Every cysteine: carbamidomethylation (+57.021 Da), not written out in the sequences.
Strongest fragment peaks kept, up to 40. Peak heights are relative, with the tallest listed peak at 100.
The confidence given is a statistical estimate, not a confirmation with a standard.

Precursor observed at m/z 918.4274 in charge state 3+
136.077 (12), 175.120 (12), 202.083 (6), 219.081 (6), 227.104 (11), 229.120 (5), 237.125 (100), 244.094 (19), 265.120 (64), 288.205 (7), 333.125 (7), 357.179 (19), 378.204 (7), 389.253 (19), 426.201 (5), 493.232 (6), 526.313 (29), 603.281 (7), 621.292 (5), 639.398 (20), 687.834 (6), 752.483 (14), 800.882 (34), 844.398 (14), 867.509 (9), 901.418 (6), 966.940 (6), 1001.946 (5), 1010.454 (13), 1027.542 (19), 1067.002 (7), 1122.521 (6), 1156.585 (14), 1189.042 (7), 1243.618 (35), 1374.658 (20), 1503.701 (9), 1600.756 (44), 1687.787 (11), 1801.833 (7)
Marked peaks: 175.120 y1, 288.205 y2, 389.253 y3, 526.313 y4, 639.398 y5, 752.483 y6, 867.509 y7, 1027.542 y8, 1156.585 y9, 1243.618 y10, 1374.658 y11, 687.834 y11^2+, 1503.701 y12, 1600.756 y13, 800.882 y13^2+, 1687.787 y14, 844.398 y14^2+, 1801.833 y15, 901.418 y15^2+, 966.940 y16^2+, 1010.454 y17^2+, 1067.002 y18^2+, 265.120 b2, 378.204 b3, 493.232 b4, 621.292 b5, 1001.946 y17-NH3^2+, 1122.521 y19-NH3^2+, 603.281 b5-H2O, 237.125 a2, 202.083 NS internal, 219.081 SM internal, 227.104 PE internal, 229.120 IN(+0.98) internal, 244.094 N(+0.98)Q internal, 333.125 SMN internal, 357.179 IN(+0.98)Q internal, 136.077 imm Y
Peptide candidates: {"TYIN(+0.98)QLSMNSPEMSECDILHTLR": "95%"}
Chemical formula: C115H185N31O41S3 | Calculated monoisotopic mass: 2752.2506 Da | Precursor neutral mass: 2752.260 Da

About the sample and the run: The enzyme used for digestion was trypsin. Instrument: Orbitrap Exploris 480, HCD.